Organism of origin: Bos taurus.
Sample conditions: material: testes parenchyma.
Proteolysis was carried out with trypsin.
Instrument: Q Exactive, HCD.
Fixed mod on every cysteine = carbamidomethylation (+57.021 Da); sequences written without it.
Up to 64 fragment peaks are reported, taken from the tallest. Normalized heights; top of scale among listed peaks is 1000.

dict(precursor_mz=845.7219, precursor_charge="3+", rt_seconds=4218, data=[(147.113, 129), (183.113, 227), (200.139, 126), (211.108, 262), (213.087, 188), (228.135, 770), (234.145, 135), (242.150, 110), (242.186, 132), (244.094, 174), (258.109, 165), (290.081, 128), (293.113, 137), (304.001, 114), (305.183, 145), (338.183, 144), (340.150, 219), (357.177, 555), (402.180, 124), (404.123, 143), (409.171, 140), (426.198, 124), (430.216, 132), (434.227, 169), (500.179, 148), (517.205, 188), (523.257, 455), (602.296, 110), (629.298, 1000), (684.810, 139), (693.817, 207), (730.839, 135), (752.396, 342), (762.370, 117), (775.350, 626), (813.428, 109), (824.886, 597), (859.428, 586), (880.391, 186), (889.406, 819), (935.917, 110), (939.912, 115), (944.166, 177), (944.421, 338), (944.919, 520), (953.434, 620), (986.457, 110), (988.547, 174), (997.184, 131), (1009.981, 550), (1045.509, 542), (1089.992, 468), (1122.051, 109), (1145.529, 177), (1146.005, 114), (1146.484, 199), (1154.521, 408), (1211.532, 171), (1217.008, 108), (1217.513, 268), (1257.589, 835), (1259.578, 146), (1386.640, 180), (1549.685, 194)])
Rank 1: LNECLQEVYEPDWPGRDEASK - 0.99
Elemental formula: C109H163N29O39S | Theoretical neutral mass: 2534.1384 Da | Precursor mass error: +2.2 ppm | Share of listed intensity explained: 81% | Bonds covered: 17 of 20 | From protein: Myc box-dependent-interacting protein 1 (BIN1, E1BNG8) | Taxon: Bos taurus
Ions assigned: 147.113 -> y1, 234.145 -> y2, 305.183 -> y3, 434.227 -> y4, 762.370 -> y7, 859.428 -> y8, 430.216 -> y8++, 1045.509 -> y9, 523.257 -> y9++, 1257.589 -> y11, 629.298 -> y11++, 1386.640 -> y12, 693.817 -> y12++, 1549.685 -> y13, 775.350 -> y13++, 824.886 -> y14++, 889.406 -> y15++, 953.434 -> y16++, 1009.981 -> y17++, 1089.992 -> y18++, 1154.521 -> y19++, 1211.532 -> y20++, 228.135 -> b2, 357.177 -> b3, 517.205 -> b4, 986.457 -> b8, 684.810 -> y12-H2O++, 880.391 -> y15-H2O++, 944.421 -> y16-H2O++, 944.919 -> y16-NH3++, 1146.005 -> y19-NH3++, 211.108 -> b2-NH3, 340.150 -> b3-NH3, 500.179 -> b4-NH3, 200.139 -> a2, 213.087 -> int(PD), 242.150 -> int(LQ), 244.094 -> int(NE), 258.109 -> int(QE), 290.081 -> int(EC), 293.113 -> int(YE), 402.180 -> int(CLQ), 404.123 -> int(NEC)